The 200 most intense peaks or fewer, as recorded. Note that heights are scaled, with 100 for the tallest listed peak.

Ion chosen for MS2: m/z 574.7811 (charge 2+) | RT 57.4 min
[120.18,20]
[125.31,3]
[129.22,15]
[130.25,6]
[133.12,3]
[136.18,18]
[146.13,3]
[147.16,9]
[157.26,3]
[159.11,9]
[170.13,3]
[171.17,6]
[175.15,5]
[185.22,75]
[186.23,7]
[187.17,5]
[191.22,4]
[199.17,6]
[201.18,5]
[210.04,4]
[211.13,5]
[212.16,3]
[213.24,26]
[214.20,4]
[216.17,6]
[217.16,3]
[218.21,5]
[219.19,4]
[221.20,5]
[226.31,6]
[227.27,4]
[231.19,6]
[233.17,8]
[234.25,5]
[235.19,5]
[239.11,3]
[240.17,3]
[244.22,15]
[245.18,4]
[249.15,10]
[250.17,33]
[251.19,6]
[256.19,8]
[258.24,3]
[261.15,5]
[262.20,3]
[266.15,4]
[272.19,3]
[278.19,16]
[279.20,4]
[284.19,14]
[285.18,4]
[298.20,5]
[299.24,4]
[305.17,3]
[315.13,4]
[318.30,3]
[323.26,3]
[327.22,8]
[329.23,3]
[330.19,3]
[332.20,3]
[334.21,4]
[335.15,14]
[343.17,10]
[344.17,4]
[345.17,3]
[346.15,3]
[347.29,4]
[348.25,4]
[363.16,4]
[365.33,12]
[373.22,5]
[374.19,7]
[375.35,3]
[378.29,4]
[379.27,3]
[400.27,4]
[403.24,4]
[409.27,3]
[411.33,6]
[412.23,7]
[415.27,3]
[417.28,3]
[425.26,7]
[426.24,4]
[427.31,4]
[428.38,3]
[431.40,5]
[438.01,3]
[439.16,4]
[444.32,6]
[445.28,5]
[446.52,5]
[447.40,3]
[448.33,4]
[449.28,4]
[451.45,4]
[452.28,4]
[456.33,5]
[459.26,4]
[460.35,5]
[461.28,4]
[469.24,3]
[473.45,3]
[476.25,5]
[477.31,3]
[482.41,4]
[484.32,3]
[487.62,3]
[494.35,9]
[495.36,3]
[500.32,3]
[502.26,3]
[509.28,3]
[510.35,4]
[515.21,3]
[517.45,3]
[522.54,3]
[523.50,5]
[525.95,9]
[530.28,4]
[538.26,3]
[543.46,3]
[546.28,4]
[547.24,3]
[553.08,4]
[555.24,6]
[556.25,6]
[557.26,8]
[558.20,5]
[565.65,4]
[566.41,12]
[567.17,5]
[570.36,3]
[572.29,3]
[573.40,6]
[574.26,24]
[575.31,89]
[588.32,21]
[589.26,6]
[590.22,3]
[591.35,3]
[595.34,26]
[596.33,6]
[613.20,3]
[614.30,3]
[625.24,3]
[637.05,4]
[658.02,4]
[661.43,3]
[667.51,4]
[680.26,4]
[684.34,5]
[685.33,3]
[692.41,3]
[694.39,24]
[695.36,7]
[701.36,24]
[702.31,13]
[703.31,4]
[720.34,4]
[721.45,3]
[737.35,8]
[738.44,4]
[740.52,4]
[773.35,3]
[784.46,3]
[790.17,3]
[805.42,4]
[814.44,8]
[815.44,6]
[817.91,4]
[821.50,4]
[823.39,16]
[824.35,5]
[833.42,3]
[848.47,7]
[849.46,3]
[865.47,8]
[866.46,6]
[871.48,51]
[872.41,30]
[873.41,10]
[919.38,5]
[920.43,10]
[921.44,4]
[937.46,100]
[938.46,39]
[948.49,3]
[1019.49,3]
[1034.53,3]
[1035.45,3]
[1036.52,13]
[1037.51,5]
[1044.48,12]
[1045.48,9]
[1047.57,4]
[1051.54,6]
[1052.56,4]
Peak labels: 175.15 y1 +R, 425.26 y3 +CF, 588.32 y4 +Y, 701.36 y5 +L, 814.44 y6 +L, 871.48 y7 +G, 1034.53 y8 +Y, 278.19 b2 +NY, 335.15 b3 +G, 448.33 b4 +L, 261.15 b2-NH3, 250.17 a2, 120.18 F immonium, 136.18 Y immonium, 589.26 y4 13C, 702.31 y5 13C, 872.41 y7 13C
Ranked matches: {"NYGLLYCFR": 0.99}
Molecular formula: C54H77N13O13S
Precursor error: -0.7 ppm
Explained intensity: 18%
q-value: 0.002
Measured neutral mass: 1147.548 Da
Residues whose order the peaks leave open: C7-F8

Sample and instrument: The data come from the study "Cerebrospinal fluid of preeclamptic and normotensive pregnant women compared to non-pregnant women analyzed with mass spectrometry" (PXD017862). Organism(s): Homo sapiens. Sample details: material: cerebrospinal fluid. Peptides were produced with trypsin as the protease. Acquisition: HCD on Orbitrap Fusion Lumos. Fragments were measured at unit resolution, so match them within 0.5 m/z.